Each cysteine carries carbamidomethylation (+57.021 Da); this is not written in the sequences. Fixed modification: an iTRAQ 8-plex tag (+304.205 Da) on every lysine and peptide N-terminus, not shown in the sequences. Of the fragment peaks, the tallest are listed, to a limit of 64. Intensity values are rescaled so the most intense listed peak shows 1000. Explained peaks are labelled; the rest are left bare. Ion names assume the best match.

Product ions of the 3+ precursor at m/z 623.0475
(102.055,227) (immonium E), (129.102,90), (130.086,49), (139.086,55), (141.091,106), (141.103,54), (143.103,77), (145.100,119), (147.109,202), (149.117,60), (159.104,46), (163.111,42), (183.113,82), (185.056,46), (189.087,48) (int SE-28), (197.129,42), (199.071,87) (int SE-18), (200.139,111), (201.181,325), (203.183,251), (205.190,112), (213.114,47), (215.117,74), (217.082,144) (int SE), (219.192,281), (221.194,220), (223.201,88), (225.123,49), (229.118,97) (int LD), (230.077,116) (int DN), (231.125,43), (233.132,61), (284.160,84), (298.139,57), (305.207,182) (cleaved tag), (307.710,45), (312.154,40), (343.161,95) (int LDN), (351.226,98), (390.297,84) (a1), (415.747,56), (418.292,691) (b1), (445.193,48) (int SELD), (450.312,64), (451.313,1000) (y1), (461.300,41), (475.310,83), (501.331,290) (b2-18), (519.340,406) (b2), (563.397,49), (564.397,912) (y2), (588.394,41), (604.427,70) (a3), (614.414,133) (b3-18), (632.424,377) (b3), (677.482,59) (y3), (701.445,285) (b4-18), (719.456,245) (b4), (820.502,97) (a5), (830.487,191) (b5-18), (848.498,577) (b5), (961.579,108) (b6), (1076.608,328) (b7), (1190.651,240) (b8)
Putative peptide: LTLSELDNIIK
Confidence: almost certain
Other contenders: none
Molecular formula: C70[13C]14H147N19[15N]2O25
Theoretical neutral mass: 1866.1287 Da
Backbone bonds with an ion: 10 of 10
Measured neutral mass: 1866.121 Da
Residues whose order the peaks leave open: none

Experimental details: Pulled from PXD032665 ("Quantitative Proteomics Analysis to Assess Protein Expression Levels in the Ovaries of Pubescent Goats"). Species: Capra hircus. Protease for the digest: trypsin. Spectra were acquired on Q Exactive HF.